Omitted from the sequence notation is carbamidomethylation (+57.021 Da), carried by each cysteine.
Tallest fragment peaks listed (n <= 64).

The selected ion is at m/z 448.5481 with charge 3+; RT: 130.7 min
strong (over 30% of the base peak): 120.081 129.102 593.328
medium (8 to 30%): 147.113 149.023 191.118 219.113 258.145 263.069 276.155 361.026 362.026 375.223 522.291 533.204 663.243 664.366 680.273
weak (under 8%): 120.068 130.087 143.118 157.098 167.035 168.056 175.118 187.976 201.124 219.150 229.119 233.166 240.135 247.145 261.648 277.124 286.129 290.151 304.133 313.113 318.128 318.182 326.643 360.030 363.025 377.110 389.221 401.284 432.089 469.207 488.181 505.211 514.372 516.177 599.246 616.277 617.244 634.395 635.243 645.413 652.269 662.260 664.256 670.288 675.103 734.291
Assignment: GVM[+15.9949]DNFAAFVEK [secure]
Mods: oxidation on M3 | Molecular formula: C60H90N14O19S | Theoretical neutral mass: 1342.6227 Da | Intensity explained: 81% | Bond coverage: 9 of 11 | Precursor neutral mass: 1342.622 Da | Order taken from the database: G1-V2, D4-N5
Identified fragments:
ion	m/z
immonium F	120.08
a2	129.10
y1-17	130.09
y1	147.11
b2	157.10
int FA-28	191.12
int VE-28	201.12
int FA	219.11
int FV-28	219.15
int VE	229.12
b3-64	240.14
int FV	247.15
y2-18	258.15
y4^2	261.65
int M[+15.9949]D	263.07
y2	276.16
int FAA	290.15
b3	304.13
int AFV	318.18
y3	375.22
int M[+15.9949]DN	377.11
int AAFV	389.22
b5-64	469.21
a5	505.21
b5-17	516.18
y4	522.29
b5	533.20
y5	593.33
b6-64	616.28
b6-18	662.26
b6-17	663.24
y6	664.37
b6	680.27
b7-17	734.29

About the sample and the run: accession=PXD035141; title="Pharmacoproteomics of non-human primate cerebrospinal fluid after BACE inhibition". Source species: Macaca mulatta. Sample conditions: material: cerebrospinal fluid. Digestion of the proteins employed trypsin. Acquisition details: instrument Q Exactive, fragmentation HCD.